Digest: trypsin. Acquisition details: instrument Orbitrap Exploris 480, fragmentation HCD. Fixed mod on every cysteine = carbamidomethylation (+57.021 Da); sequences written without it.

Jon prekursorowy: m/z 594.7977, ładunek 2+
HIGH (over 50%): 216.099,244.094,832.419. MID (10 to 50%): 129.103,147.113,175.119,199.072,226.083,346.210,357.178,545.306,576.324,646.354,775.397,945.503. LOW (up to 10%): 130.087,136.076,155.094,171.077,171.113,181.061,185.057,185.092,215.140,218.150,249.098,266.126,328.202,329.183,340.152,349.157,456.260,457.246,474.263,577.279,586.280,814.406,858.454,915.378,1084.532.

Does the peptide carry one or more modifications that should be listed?
The answer is no.

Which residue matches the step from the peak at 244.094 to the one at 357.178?
Peak-to-peak difference 113.084; matches leucine or isoleucine (L/I), residue mass 113.084.

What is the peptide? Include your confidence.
{"NEIGETAQQAK": "near certain"}

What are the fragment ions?
m/z 129.103: y1-H2O
m/z 130.087: y1-NH3
m/z 147.113: y1
m/z 171.113: internal IG
m/z 216.099: a2
m/z 218.150: y2
m/z 226.083: b2-H2O
m/z 244.094: b2
m/z 329.183: a3
m/z 340.152: b3-NH3
m/z 346.210: y3
m/z 357.178: b3
m/z 456.260: y4-H2O
m/z 457.246: y4-NH3
m/z 545.306: y5
m/z 586.280: precursor-NH3^2
m/z 646.354: y6
m/z 775.397: y7
m/z 814.406: y8-H2O
m/z 832.419: y8
m/z 945.503: y9

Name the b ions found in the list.
b2 and b3.

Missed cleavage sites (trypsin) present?
The peptide contains none.